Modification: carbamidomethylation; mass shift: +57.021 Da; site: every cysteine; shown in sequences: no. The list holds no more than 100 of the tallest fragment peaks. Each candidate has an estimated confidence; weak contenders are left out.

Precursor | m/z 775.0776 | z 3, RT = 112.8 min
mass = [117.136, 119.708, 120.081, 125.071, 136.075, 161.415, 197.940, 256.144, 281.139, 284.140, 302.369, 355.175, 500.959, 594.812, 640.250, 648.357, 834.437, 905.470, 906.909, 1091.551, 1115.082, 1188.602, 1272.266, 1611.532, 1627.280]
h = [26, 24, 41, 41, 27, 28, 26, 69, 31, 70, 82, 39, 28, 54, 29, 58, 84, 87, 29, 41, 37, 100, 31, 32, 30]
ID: GGILGYYQGLIPWAWIEASTK (90%)
Elemental formula: C112H163N25O29; Precursor error: +2.6 ppm; From protein: Citrate/oxoglutarate carrier protein (YHM2, Q04013); Position in protein: 67-87; Neutral mass: 2322.211 Da; Residues whose order the peaks leave open: G1-I11, I16-K21
Ions assigned: 136.075 -> Imm-Y, 355.175 -> internal PWA, 594.812 -> y10++, 648.357 -> y6, 834.437 -> y7, 905.470 -> y8, 1091.551 -> y9, 1188.602 -> y10

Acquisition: In terms of species, the sample is from Saccharomyces cerevisiae. The protein sample was treated with trypsin for digestion. The data come from Orbitrap Exploris 480.